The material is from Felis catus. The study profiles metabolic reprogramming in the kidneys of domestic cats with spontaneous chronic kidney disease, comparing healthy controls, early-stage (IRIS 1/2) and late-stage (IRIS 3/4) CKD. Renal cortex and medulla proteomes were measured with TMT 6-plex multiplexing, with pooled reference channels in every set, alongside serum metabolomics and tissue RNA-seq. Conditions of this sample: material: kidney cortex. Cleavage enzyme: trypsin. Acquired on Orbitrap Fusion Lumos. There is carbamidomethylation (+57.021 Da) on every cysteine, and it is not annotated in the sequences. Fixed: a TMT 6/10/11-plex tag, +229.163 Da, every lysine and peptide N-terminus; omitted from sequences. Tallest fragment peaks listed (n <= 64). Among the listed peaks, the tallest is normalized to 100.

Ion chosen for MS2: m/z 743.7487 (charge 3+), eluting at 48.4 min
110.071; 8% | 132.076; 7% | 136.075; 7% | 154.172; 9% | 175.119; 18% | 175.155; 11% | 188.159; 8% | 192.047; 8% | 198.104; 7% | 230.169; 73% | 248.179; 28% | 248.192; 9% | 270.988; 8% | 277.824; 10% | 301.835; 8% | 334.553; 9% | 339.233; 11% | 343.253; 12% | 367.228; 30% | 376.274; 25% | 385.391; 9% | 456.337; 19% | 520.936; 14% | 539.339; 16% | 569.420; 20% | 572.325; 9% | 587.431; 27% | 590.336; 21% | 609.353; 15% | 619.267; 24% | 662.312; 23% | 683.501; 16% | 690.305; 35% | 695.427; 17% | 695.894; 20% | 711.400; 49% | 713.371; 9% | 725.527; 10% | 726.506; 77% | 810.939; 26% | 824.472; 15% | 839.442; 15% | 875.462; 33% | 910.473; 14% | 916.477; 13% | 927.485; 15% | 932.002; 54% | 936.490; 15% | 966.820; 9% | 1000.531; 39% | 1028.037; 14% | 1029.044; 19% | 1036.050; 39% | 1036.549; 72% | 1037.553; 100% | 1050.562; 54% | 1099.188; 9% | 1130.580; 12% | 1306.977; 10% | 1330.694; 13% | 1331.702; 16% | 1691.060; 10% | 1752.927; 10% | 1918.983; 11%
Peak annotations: 376.27 y1, 539.34 y2, 695.43 y4, 824.47 y5, 1050.56 y7, 695.89 y10++, 810.94 y12++, 875.46 y13++, 932.00 y14++, 367.23 b1, 609.35 b3, 839.44 b5, 910.47 b6, 590.34 b8++, 927.49 b14++, 936.49 y6-NH3, 339.23 a1, 110.07 imm(H), 136.08 imm(Y), 230.17 cleaved tag
Best hit: HLETEALRPEEGVYK
P(correct): 99%
Mods: only the fixed ones; Elemental formula: C94[13C]8H163N23[15N]2O30; Theoretical neutral mass: 2228.2207 Da; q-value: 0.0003; Species: Felis catus; Stretches of unproven order: T4-E5, L7-R8, P9-E10, G12-V13